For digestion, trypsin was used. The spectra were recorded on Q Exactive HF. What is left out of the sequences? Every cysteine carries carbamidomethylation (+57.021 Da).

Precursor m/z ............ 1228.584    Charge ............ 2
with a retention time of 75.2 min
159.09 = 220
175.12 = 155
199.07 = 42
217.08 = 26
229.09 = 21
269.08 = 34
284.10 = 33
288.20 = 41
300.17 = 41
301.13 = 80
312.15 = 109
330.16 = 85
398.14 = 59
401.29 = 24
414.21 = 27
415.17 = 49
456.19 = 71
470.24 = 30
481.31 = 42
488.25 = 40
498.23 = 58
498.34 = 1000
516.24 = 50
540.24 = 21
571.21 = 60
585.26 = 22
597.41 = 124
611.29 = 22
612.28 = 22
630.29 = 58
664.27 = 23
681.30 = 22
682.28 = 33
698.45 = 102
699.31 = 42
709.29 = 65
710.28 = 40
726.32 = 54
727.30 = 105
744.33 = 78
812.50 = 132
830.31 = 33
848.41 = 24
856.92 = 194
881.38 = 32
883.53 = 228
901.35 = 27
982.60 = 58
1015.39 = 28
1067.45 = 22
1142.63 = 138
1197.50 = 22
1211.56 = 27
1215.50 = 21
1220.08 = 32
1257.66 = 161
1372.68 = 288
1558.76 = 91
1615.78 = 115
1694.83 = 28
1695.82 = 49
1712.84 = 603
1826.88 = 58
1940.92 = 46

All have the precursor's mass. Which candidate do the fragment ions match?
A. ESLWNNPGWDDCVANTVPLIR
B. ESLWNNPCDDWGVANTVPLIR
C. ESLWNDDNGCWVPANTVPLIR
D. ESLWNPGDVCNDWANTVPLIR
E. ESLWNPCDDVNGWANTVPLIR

ESLWNNPGWDDCVANTVPLIR (A).

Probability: 99%
Ion assignments: W immonium 159.09 | y(1) 175.12 | b(2)-H2O 199.07 | b(2) 217.08 | int NN 229.09 | y(2) 288.20 | int LW 300.17 | int WN 301.13 | b(3)-H2O 312.15 | b(3) 330.16 | y(3) 401.29 | int LWN 414.21 | int WNN 415.17 | int PGWD 456.19 | y(4)-NH3 481.31 | a(4) 488.25 | b(4)-H2O 498.23 | y(4) 498.34 | b(4) 516.24 | int PGWDD 571.21 | y(5) 597.41 | b(5)-H2O 612.28 | b(5) 630.29 | y(6) 698.45 | b(6)-H2O 726.32 | b(6)-NH3 727.30 | b(6) 744.33 | y(7) 812.50 | y(15)-NH3 2+ 848.41 | y(15) 2+ 856.92 | b(8)-NH3 881.38 | y(8) 883.53 | y(9) 982.60 | b(9)-NH3 1067.45 | y(10) 1142.63 | prec-NH3 2+ 1220.08 | y(11) 1257.66 | y(12) 1372.68 | y(13) 1558.76 | y(14) 1615.78 | y(15)-H2O 1694.83 | y(15)-NH3 1695.82 | y(15) 1712.84 | y(16) 1826.88 | y(17) 1940.92